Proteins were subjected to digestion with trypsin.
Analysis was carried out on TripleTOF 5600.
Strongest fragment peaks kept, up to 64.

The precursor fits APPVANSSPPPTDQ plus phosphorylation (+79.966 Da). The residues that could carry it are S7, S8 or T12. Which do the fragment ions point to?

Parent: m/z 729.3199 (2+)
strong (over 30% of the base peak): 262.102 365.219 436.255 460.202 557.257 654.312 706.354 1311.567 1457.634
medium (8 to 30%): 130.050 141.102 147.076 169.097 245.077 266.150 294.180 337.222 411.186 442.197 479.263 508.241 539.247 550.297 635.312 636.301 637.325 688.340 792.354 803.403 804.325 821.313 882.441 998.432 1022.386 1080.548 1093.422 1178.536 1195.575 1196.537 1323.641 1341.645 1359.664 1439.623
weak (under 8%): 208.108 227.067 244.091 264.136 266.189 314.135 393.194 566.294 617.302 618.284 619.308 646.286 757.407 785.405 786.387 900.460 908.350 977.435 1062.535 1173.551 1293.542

The site is S8: APPVANSS[+79.9663]PPPTDQ. Supporting ion data: b7 at 637.325 and y7 at 821.313. Fit: S8, not S7. On the basis of y4 at 460.202, y5 at 557.257 and y6 at 654.312, the site that fits is S8, not T12.

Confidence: 95%
Ion assignments:
130.05 y1-NH3
141.10 a2
147.08 y1
169.10 b2
244.09 y2-H2O
245.08 y2-NH3
262.10 y2
266.15 b3
294.18 internal PPV
314.14 internal PTD
337.22 a4
365.22 b4
411.19 internal PPTD
436.26 b5
442.20 y4-H2O
460.20 y4
479.26 internal PPVAN
508.24 internal PPPTD
539.25 y5-H2O
550.30 b6
557.26 y5
566.29 internal PPVANS
636.30 y6-H2O
637.33 b7
654.31 y6
706.35 b8-H3PO4
803.40 b9-H3PO4
804.33 b8
821.31 y7
900.46 b10-H3PO4
908.35 y8
998.43 b10
1022.39 y9
1093.42 y10
1178.54 b12-H2O
1196.54 b12
1293.54 b13-H2O
1311.57 b13
1457.63 precursor